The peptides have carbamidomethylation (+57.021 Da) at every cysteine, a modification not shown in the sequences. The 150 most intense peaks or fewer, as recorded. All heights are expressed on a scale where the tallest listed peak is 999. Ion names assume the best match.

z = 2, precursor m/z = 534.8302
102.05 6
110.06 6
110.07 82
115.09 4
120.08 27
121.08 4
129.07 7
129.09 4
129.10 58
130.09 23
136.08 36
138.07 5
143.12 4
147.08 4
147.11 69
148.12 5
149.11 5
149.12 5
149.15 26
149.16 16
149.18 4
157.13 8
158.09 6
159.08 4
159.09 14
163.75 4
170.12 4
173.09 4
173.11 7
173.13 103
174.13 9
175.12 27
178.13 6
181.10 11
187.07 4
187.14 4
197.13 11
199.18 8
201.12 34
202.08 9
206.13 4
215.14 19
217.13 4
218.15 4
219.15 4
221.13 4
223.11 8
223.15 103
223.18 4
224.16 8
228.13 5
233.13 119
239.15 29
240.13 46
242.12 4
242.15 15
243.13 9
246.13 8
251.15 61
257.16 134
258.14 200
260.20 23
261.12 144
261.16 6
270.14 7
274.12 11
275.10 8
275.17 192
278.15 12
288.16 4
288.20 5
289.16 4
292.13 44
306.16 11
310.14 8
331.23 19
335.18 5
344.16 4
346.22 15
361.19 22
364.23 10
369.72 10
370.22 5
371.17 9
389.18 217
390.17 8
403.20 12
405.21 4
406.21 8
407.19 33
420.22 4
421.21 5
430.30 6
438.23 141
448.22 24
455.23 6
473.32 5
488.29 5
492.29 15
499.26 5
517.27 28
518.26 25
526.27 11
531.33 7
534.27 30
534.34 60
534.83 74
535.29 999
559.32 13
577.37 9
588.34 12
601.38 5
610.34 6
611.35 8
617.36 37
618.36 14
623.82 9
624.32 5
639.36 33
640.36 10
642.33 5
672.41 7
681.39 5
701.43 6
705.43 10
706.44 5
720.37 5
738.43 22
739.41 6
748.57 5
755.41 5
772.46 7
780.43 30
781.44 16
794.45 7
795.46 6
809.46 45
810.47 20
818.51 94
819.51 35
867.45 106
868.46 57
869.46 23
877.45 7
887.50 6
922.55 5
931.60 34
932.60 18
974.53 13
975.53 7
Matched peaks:
  147.11 y1
  260.20 y2
  331.23 y3
  430.30 y4
  577.37 y5
  705.43 y6
  818.51 y7
  931.60 y8
  251.15 b2
  364.23 b3
  492.29 b4
  639.36 b5
  738.43 b6
  369.72 b6²⁺
  809.46 b7
  922.55 b8
  129.10 y1-H2O
  130.09 y1-NH3
  346.22 b3-H2O
  223.15 a2
  534.83 parent²⁺
  488.29 int. LQFV
  110.07 immonium H
  120.08 immonium F
  121.08 immonium F+i
  148.12 y1+i
  224.16 a2+i
  370.22 b6²⁺+i
  640.36 b5+i
  706.44 y6+i
  810.47 b7+i
  819.51 y7+i
  932.60 y8+i
Best hit: HILQFVAIK, probability 0.99
Modifications: none; Chemical formula: C52H85N13O11; Calculated mass: 1067.6492 Da; Share of listed intensity explained: 21%; Bond coverage: 8 of 8; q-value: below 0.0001; Organism: Homo sapiens; Observed mass: 1067.646 Da; Residues whose order the peaks leave open: none
Another precursor seems to contribute: SLSYSEILR [z=2] - y1 175.12, b2 201.12, b3 288.16, y2 288.20, y5 617.36, y6 780.43, y7 867.45

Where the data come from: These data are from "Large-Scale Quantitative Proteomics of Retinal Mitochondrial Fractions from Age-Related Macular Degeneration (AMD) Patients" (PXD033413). Sample source (organism): Homo sapiens. Protein cleavage by trypsin. For these measurements the instrument was Orbitrap Fusion Lumos.